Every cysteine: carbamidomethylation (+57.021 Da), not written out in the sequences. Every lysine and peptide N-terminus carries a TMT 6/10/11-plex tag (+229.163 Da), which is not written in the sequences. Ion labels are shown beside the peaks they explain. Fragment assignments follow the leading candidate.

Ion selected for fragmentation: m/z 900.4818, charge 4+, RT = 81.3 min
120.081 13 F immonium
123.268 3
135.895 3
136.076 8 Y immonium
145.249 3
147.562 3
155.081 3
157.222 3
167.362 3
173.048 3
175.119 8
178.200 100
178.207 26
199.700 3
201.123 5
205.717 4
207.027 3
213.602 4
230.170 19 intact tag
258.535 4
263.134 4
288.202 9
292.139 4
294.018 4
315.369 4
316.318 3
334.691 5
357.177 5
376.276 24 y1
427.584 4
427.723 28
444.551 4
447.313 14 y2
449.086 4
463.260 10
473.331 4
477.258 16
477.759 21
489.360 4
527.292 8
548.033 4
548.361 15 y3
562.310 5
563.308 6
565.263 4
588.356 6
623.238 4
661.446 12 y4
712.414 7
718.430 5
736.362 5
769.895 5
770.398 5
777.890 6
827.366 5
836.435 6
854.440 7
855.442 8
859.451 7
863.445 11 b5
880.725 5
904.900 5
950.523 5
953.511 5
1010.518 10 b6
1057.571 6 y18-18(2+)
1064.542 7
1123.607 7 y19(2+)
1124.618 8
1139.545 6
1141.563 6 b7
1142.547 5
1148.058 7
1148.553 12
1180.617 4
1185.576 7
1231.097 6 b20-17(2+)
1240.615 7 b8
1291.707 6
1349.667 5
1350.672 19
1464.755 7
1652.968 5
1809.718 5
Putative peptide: YNLENFMVINAVAFDHADPSIFTVLTAK
Confidence: 90%
Error: +0.9 ppm | Explained intensity: 22% | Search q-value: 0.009 | From protein: Homogentisate 1,2-dioxygenase (Hgd, O09173) | Protein's organism: Mus musculus | Stretches of unproven order: Y1-N5, N10-V24

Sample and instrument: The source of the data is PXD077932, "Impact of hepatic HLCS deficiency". Taxonomy: Mus musculus. Sample conditions: run type: fraction series; material: liver; genotype: Hlcs floxed; time: 24 h fasted; tmt mix: eGFP-injected control and iCre-injected Hlcs liver knockout; fraction: 11. The protease used was trypsin. Instrument = Orbitrap Fusion Lumos; fragmentation = HCD.